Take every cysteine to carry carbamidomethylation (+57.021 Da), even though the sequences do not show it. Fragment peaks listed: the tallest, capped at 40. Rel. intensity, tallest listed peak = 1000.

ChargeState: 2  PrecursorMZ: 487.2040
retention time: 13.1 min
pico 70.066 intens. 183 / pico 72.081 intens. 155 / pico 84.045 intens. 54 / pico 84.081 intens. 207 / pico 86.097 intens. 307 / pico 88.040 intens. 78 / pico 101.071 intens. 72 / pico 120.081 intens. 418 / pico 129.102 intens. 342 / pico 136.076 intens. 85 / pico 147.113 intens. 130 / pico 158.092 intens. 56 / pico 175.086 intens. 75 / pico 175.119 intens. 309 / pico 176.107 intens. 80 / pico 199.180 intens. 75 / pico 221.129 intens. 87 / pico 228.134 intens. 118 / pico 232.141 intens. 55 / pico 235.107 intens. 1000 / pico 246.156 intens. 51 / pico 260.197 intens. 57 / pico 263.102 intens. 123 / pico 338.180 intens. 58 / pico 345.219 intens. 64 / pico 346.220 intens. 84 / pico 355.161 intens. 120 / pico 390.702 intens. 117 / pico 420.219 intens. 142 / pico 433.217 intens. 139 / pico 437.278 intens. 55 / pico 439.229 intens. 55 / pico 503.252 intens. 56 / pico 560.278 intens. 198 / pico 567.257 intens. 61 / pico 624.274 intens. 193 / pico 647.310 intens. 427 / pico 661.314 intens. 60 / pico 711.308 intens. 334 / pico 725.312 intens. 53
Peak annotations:
- 175.119: y1
- 246.156: y2
- 420.219: y4
- 567.257: y5
- 624.274: y6
- 711.308: y7
- 263.102: b2
- 158.092: y1-NH3
- 560.278: y6-CH4SO
- 647.310: y7-CH4SO
- 88.040: a1
- 235.107: a2
- 120.081: immonium F
Match: DFSGM(ox)SSAR, probability 0.99
Modifications: oxidation on M5
Elemental formula: C38H60N12O16S
Precursor mass error: -3.7 ppm
Bonds covered: 6 of 8
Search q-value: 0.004
Observed mass: 972.393 Da

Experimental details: Sample: Homo sapiens. Experimental condition: material: dental calculus (archaeological). Cleaved with trypsin. The measurements used Q Exactive Plus as the mass spectrometer and HCD for fragmentation.